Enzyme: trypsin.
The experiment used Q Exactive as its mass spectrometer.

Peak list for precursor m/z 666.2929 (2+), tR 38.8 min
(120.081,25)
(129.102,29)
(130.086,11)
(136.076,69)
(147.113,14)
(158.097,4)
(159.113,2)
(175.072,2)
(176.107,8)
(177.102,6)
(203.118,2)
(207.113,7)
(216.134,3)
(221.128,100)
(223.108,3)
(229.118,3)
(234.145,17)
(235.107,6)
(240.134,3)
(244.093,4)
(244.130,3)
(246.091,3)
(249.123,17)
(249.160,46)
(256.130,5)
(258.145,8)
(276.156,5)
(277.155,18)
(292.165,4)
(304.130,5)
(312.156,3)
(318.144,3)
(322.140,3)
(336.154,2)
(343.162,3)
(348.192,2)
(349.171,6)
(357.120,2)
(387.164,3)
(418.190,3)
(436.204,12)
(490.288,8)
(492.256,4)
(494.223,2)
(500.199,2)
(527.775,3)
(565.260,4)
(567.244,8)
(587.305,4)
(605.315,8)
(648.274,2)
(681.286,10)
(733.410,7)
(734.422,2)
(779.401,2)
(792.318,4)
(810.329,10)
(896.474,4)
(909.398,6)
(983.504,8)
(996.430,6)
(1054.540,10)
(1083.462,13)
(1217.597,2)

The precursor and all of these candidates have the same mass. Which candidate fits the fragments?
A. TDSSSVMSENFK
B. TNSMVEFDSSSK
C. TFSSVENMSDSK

Option: C; peptide: TFSSVENMSDSK. The number of matched b and y ions is 1 for A, 2 for B and 12 for C.

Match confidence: very strong
Labelled peaks: y1 at 147.113 | y2 at 234.145 | y3 at 349.171 | y4 at 436.204 | y5 at 567.244 | y6 at 681.286 | y7 at 810.329 | y8 at 909.398 | y9 at 996.430 | y10 at 1083.462 | b2 at 249.123 | b3 at 336.154 | y1-H2O at 129.102 | y1-NH3 at 130.086 | y2-H2O at 216.134 | y4-H2O at 418.190 | y7-H2O at 792.318 | b3-H2O at 318.144 | a2 at 221.128 | int(SS) at 175.072 | int(FS-CO) at 207.113 | int(VE) at 229.118 | int(FS) at 235.107 | int(EN) at 244.093 | int(NM) at 246.091 | int(FSS-H2O) at 304.130 | int(FSS) at 322.140 | int(VEN) at 343.162 | imm(F) at 120.081